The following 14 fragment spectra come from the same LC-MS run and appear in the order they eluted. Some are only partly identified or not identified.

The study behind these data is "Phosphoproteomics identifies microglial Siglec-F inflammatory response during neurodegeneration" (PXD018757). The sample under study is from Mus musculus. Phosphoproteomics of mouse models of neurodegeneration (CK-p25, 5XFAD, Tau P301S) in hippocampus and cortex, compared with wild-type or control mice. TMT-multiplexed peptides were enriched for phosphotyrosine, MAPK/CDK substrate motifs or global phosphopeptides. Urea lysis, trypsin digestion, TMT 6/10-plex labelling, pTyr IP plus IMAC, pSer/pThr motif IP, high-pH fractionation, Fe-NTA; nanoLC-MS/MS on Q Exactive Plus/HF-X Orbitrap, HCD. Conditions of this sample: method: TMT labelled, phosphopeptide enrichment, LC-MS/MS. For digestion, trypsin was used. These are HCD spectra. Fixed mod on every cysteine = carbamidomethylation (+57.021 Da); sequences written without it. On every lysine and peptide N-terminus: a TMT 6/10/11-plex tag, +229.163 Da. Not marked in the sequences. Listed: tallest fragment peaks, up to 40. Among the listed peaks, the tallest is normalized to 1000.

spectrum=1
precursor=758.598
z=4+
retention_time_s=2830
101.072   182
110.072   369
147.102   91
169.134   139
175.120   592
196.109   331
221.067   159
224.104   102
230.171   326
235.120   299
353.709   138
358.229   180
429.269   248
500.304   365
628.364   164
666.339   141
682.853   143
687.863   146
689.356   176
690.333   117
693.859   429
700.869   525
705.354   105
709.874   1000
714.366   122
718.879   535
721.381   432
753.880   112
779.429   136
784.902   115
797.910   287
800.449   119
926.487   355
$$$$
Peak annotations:
y1 +R 175.120
b1 +Q 358.229
b2 +A 429.269
b3 +A 500.304
b4 +Q 628.364
b6 +AT 800.449
y7-CH4SO 779.429
b8-H3PO4 926.487
Q immonium 101.072
H immonium 110.072
tag ion 230.171
Best match: QAAQATGS[+79.9663]PHTS[+79.9663]PTHGGGRPM[+15.9949]PMPVR (confidence 40%) or QAAQATGS[+79.9663]PHT[+79.9663]SPTHGGGRPMPM[+15.9949]PVR (confidence 15%) or QAAQATGS[+79.9663]PHT[+79.9663]SPTHGGGRPM[+15.9949]PMPVR (confidence 15%) or QAAQATGS[+79.9663]PHTSPT[+79.9663]HGGGRPM[+15.9949]PMPVR (confidence 10%)

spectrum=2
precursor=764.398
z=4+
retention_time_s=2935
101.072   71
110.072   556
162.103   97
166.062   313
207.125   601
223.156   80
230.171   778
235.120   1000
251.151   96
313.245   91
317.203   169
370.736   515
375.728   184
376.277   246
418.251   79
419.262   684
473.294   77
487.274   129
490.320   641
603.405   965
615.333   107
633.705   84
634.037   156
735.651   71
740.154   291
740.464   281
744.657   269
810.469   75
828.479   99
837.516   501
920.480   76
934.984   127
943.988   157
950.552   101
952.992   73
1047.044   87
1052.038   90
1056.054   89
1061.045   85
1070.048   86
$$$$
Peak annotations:
y1 +K 376.277
y2 +N 490.320
y3 +L 603.405
y4 +H 740.464
y4++ 370.736
y5 +P 837.516
y5++ 419.262
y13+++ 633.705
b1 +S 317.203
b2 +T 418.251
y2-NH3 473.294
b3-H3PO4 487.274
b4-H3PO4 615.333
internal PH-CO 207.125
internal HL-CO 223.156
internal PH 235.120
internal HL 251.151
internal PQKSAS 828.479
Q immonium 101.072
H immonium 110.072
tag ion 230.171
y13+++ iso1 634.037
Best match: STS[+79.9663]QQGEEPQKSASPHPHLNK (confidence 50%) or STSQQGEEPQKSAS[+79.9663]PHPHLNK (confidence 35%) or STSQQGEEPQKS[+79.9663]ASPHPHLNK (confidence 5%)

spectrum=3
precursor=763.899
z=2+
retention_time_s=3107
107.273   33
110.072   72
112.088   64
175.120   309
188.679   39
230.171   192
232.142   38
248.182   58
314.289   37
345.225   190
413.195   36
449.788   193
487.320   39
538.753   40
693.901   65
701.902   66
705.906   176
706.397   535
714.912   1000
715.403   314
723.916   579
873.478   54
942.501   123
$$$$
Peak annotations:
y1 +R 175.120
y2 +G 232.142
y3 +L 345.225
y8 873.478
b2 +TR 487.320
y9-H3PO4 942.501
prec-H3PO4++ 714.912
R-NH3 immonium 112.088
tag ion 230.171
Best match: TRS[+79.9663]TGQLELGR (confidence 90%) or TRST[+79.9663]GQLELGR (confidence 5%)
Formula: C57[13C]4H109N19[15N]O23P

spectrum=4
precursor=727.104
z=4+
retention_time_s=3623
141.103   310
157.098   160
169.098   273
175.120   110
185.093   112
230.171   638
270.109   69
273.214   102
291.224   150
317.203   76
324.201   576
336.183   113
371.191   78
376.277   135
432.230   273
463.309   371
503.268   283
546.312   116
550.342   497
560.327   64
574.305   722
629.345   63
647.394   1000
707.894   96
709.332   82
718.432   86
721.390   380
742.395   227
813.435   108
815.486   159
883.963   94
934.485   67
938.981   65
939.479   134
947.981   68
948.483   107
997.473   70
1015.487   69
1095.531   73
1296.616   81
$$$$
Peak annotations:
y1 +K 376.277
y2 +S 463.309
y3 +S 550.342
y4 +P 647.394
y4++ 324.201
y5 +A 718.432
y6 +P 815.486
b1 +S 317.203
b2 +D 432.230
b3 +A 503.268
b4 +A 574.305
b6 +PA 742.395
b7 +A 813.435
b9 +SD 1015.487
b9-H2O 997.473
b11-H3PO4++ 721.390
a4 546.312
internal AP-CO 141.103
internal PS-CO 157.098
internal AP 169.098
internal PS 185.093
tag ion 230.171
Best match: SDAAPAASDS[+79.9663]KPSS[+79.9663]AEPAPSSK (confidence 40%) or SDAAPAASDS[+79.9663]KPS[+79.9663]SAEPAPSSK (confidence 30%) or SDAAPAAS[+79.9663]DSKPSS[+79.9663]AEPAPSSK (confidence 10%) or SDAAPAAS[+79.9663]DSKPS[+79.9663]SAEPAPSSK (confidence 10%)

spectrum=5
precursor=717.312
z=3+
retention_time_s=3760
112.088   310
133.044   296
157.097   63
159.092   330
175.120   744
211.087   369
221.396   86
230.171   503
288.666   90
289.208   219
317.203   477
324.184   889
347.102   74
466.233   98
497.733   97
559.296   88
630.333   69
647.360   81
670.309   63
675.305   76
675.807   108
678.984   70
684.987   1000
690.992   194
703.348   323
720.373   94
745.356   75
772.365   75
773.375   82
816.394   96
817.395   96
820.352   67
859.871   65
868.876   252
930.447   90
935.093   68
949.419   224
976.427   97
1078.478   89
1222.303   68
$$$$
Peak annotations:
y1 +R 175.120
y5++ 288.666
y6 +A 647.360
y6++ 324.184
b1 +S 317.203
b5 703.348
y5-NH3 559.296
y6-NH3 630.333
y7-NH3 745.356
y8-NH3 816.394
y9-NH3 976.427
y12-H3PO4++ 675.305
b6-H3PO4 772.365
a1 289.208
internal CAD 347.102
R-NH3 immonium 112.088
C(cam) immonium 133.044
W immonium 159.092
tag ion 230.171
y12-H3PO4++ iso1 675.807
y8-NH3 iso1 817.395
Best match: SPSSDS[+79.9663]WTCADASTGRR (confidence 80%) or SPSSDSWT[+79.9663]CADASTGRR (confidence 10%)

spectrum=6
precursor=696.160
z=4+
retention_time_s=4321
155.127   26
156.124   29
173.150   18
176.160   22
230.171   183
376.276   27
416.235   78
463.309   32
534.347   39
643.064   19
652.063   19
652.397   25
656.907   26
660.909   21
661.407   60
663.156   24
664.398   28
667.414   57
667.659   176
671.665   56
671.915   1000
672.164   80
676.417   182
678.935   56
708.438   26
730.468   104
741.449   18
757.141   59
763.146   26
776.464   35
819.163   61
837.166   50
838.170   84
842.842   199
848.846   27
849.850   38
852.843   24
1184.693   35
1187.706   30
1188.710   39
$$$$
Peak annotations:
y1 +K 376.276
y2 +S 463.309
y3 +A 534.347
y5 +PV 730.468
y9++ 678.935
b2 +AD 416.235
b8-H3PO4++ 664.398
prec-H3PO4++++ 671.665
tag ion 230.171
Best match: ADSRES[+79.9663]LKPATKPVASK (confidence 55%) or ADS[+79.9663]RESLKPATKPVASK (confidence 35%)

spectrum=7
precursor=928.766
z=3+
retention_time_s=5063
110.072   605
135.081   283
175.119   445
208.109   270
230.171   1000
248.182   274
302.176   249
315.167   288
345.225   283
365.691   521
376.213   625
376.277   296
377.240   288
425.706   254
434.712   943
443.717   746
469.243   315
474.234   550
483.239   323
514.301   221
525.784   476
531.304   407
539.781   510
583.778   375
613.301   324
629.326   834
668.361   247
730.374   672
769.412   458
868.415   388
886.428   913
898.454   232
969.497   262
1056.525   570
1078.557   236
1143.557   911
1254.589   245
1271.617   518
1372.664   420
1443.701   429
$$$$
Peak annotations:
y1 +R 175.119
y3 +AV 345.225
y4 +W 531.304
y5 +H 668.361
y6 +T 769.412
y7 +E 898.454
y8 +A 969.497
y9 +S 1056.525
y10 +S 1143.557
y11 +Q 1271.617
y12 +T 1372.664
y13 +A 1443.701
b1 +F 377.240
b2 +H 514.301
b3 +D 629.326
b3++ 315.167
b4 +T 730.374
b4++ 365.691
y11-NH3 1254.589
b6-H3PO4 886.428
b6-H3PO4++ 443.717
H immonium 110.072
tag ion 230.171
Best match: FHDTSS[+79.9663]PLM[+15.9949]ATQSSAETHWAVR (confidence 90%) or FHDTS[+79.9663]SPLM[+15.9949]ATQSSAETHWAVR (confidence 10%)
Formula: C114[13C]4H180N32[15N]O41PS

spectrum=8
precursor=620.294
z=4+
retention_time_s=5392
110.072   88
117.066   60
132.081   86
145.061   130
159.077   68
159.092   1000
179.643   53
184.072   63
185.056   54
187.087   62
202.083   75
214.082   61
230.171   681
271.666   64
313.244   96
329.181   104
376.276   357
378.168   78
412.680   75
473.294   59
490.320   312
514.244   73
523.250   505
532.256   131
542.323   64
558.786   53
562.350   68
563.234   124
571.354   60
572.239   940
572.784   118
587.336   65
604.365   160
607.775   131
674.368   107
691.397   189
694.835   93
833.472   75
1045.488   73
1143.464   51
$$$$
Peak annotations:
y1 +K 376.276
y2 +N 490.320
y3 +N 604.365
y4 +S 691.397
b4++ 378.168
b7 +SWD 1143.464
b7++ 572.239
y3-NH3 587.336
y4-NH3 674.368
b3-H3PO4 542.323
b3-H3PO4++ 271.666
b4-H3PO4++ 329.181
b5-H2O++ 412.680
b7-H3PO4 1045.488
b7-H3PO4++ 523.250
b7-H2O++ 563.234
b8-H3PO4++ 572.784
internal GS-CO 117.066
internal GS 145.061
internal SA 159.077
internal SN-H2O 184.072
internal SN 202.083
W immonium 159.092
tag ion 230.171
Best match: RSS[+79.9663]DSWDVWGSGSASNNK (confidence 50%) or RS[+79.9663]SDSWDVWGSGSASNNK (confidence 45%)

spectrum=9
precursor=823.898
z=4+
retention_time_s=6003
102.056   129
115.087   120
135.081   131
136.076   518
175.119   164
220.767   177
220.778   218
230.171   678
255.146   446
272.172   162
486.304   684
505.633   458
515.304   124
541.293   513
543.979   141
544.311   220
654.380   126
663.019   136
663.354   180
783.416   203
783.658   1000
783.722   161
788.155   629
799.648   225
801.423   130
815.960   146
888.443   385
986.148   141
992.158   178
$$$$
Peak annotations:
y1 +R 175.119
y2 +P 272.172
y4 +TL 486.304
y8 888.443
y11+++ +RLK 505.633
y12+++ +D 543.979
y15+++ +QND 663.019
y2-NH3 255.146
b3-H3PO4 541.293
b4-H3PO4 654.380
b5-H3PO4 783.416
E immonium 102.056
Y immonium 136.076
tag ion 230.171
y12+++ iso1 544.311
y15+++ iso1 663.354
Best match: QNS[+79.9663]LEYM[+15.9949]DQNDDRLKSEADTLPR (confidence 98%)
Formula: C128[13C]8H221N36[15N]2O52PS

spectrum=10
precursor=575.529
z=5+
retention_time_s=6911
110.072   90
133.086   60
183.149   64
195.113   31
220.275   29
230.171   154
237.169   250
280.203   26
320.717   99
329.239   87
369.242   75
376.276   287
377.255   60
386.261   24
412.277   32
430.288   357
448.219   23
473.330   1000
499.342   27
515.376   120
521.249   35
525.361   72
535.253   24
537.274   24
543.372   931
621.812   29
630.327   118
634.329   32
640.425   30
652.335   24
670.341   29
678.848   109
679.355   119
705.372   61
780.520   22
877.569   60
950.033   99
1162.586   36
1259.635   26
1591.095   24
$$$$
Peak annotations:
y1 +K 376.276
y2 +P 473.330
y2++ 237.169
y5 +PPI 780.520
y6 +P 877.569
b1 +V 329.239
b2 +T 430.288
b3 +I 543.372
b4 +P 640.425
b2-H2O 412.277
b3-H2O 525.361
b17-H3PO4++ 950.033
a3 515.376
internal PP 195.113
H immonium 110.072
tag ion 230.171
Best match: VTIPPPSSSVAISNHVT[+79.9663]PPPIPK (confidence 40%) or VTIPPPSSSVAIS[+79.9663]NHVTPPPIPK (confidence 15%) or VTIPPPSS[+79.9663]SVAISNHVTPPPIPK (confidence 10%) or VTIPPPS[+79.9663]SSVAISNHVTPPPIPK (confidence 10%)

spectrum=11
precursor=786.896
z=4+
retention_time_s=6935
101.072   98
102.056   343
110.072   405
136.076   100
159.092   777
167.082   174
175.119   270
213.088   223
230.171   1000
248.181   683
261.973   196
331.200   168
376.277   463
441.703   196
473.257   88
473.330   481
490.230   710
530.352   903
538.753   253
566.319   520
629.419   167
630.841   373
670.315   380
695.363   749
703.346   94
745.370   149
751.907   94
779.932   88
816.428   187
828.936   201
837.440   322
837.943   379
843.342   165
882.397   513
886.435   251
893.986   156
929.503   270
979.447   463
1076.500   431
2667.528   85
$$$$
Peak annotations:
y1 +R 175.119
y6 670.315
y8 +PD 882.397
y8++ 441.703
y9 +P 979.447
y9++ 490.230
y10 +P 1076.500
y10++ 538.753
b6 843.342
b12++ 886.435
b3-H3PO4 473.257
b6-H3PO4 745.370
b11-H3PO4++ 779.932
b12-H3PO4++ 837.440
b13-H3PO4++ 893.986
b14-H3PO4++ 929.503
internal DKDD 703.346
Y immonium 136.076
tag ion 230.171
b12-H3PO4++ iso1 837.943
Best match: SS[+79.9663]STGNLLDKDDLALPPPDYGTSSR (confidence 35%) or SSS[+79.9663]TGNLLDKDDLALPPPDYGTSSR (confidence 25%) or S[+79.9663]SSTGNLLDKDDLALPPPDYGTSSR (confidence 15%) or SSST[+79.9663]GNLLDKDDLALPPPDYGTSSR (confidence 10%)

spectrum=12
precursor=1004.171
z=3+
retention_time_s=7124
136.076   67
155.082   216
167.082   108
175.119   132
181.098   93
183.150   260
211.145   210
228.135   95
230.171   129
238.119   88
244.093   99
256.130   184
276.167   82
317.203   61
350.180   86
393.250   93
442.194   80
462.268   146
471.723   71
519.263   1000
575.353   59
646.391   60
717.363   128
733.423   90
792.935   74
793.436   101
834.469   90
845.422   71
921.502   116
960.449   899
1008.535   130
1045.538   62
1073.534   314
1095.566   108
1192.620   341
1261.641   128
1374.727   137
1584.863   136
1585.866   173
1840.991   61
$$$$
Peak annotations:
y1 +R 175.119
y2 +T 276.167
y4 +SV 462.268
y5 +L 575.353
y6 +A 646.391
y7 +S 733.423
y8 +T 834.469
y9 +S 921.502
y10 +S 1008.535
y11 +S 1095.566
y12 +P 1192.620
b1 +S 317.203
b3 +SD 519.263
b5 +PT 717.363
b6 +Q 845.422
b7 +D 960.449
b8 +L 1073.534
y13-H3PO4 1261.641
y14-H3PO4 1374.727
y16-H3PO4 1584.863
y16-H3PO4++ 792.935
a8 1045.538
internal PG 155.082
internal LP-CO 183.150
internal LP 211.145
internal PGT-H2O 238.119
internal QD 244.093
internal PGT 256.130
internal DPTQ 442.194
tag ion 230.171
y16-H3PO4++ iso1 793.436
y16-H3PO4 iso1 1585.866
Best match: SSDPTQDLPGTPLLS[+79.9663]PSSSTSALSVTR (confidence 99%)
Formula: C121[13C]4H210N32[15N]O50P

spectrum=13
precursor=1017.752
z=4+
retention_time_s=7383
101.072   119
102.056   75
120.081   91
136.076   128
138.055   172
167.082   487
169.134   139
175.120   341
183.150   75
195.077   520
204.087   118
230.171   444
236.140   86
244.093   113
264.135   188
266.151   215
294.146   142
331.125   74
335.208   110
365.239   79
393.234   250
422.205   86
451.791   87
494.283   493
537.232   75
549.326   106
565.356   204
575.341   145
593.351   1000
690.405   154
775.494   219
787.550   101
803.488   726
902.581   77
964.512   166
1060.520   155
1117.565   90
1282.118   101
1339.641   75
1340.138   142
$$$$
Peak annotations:
y1 +R 175.120
y4 +KVR 787.550
y5 +D 902.581
y5++ 451.791
b1 +Y 393.234
b2 +T 494.283
b3 +V 593.351
b4 +P 690.405
b5 +L 803.488
b3-H2O 575.341
a1 365.239
a3 565.356
a5 775.494
internal QD 244.093
internal QDS 331.125
Q immonium 101.072
E immonium 102.056
F immonium 120.081
Y immonium 136.076
tag ion 230.171
Best match: YTVPLPS[+79.9663]PVQDSENLSGESGSFYEGTDDKVRR (confidence 70%)

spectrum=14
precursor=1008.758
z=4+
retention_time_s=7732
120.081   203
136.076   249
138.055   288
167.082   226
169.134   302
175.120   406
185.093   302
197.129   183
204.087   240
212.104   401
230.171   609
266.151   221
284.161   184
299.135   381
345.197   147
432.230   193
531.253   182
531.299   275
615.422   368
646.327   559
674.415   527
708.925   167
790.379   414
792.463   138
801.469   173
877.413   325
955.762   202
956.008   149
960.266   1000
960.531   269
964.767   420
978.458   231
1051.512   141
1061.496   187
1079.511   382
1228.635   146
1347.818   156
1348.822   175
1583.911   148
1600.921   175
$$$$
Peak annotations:
y1 +R 175.120
y5 615.422
y9 1347.818
y9++ 674.415
b1 +D 345.197
b2 +S 432.230
b3 +V 531.299
b4 +D 646.327
b6 +SG 790.379
b7 +S 877.413
b8 +T 978.458
b9 +T 1079.511
y10-H3PO4++ 708.925
y12-H3PO4 1600.921
b9-H2O 1061.496
a9 1051.512
internal SP-H2O 167.082
internal PV-CO 169.134
internal SP 185.093
internal PV 197.129
internal PN 212.104
internal SPV-H2O 266.151
internal SPV 284.161
internal PNS 299.135
Y immonium 136.076
tag ion 230.171
y9 iso1 1348.822
Best match: DSVDSGSTTPNSPVSESALCIPSS[+79.9663]PKYDTLIIR (confidence 85%)
Formula: C164[13C]8H282N41[15N]2O63PS